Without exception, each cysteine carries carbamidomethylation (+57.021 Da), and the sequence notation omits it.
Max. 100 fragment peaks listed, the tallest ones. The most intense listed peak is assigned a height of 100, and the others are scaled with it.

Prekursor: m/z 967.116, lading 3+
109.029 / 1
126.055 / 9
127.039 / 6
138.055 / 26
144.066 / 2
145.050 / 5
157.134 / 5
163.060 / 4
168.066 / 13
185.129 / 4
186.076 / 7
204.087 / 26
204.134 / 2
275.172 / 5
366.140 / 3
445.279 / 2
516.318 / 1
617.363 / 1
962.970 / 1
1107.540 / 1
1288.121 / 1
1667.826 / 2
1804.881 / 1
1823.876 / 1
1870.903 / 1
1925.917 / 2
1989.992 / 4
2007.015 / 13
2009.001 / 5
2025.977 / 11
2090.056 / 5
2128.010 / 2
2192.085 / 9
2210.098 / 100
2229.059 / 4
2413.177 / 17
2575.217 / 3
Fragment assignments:
204.134	y2
275.172	y3
445.279	y5
516.318	y6
617.363	y7
185.129	b2
1804.881	y18-18
157.134	a2
138.055	HexNAc fragment
144.066	HexNAc fragment
168.066	HexNAc-2H2O
186.076	HexNAc-H2O
204.087	HexNAc
366.140	HexHexNAc
1288.121	Y3^2
2007.015	Y0
2210.098	Y1
2413.177	Y2
2575.217	Y3
Proposed sequence: ALTGAETAEFRN[+892.3172]ETAGIAGK, 90%
Intensity explained: 76% | Bonds covered: 6 of 19 | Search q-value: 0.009 | Protein's organism: Trypanosoma brucei | Measured neutral mass: 2898.326 Da | Order not fixed by the main ion series: A1-L2, T3-E13, G16-I17, G19-K20

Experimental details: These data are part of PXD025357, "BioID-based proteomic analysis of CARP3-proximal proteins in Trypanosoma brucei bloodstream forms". Sample organism: Trypanosoma brucei. Sample details: material: cells; time: bloodstream form. The enzyme used for digestion was trypsin. Data were collected on Q Exactive. The peak lists were processed by MaxQuant, which moves fragments of known charge to their 1+ m/z.